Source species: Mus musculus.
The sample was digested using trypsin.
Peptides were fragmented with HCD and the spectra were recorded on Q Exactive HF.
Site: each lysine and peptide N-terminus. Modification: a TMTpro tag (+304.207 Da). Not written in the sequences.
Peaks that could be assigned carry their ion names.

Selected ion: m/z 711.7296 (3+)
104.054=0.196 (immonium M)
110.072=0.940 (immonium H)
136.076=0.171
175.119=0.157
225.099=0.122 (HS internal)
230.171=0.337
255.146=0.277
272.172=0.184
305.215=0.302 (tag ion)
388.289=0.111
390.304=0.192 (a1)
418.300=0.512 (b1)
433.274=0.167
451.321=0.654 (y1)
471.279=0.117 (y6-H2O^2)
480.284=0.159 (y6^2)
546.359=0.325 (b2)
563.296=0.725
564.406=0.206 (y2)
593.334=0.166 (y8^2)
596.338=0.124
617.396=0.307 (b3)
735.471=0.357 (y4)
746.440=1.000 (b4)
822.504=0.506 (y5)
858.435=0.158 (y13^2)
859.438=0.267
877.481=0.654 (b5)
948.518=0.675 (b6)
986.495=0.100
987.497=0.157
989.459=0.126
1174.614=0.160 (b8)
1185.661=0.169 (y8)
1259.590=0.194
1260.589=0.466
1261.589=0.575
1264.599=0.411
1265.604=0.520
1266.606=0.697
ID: IQAEMAPEHSGNIK (99%)
Mods: only the fixed ones; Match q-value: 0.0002; Source protein: Alpha-protein kinase 2 (Alpk2, Q91ZB0); Protein positions: 1765-1778; Order not shown by the fragments: P7-E8, G11-N12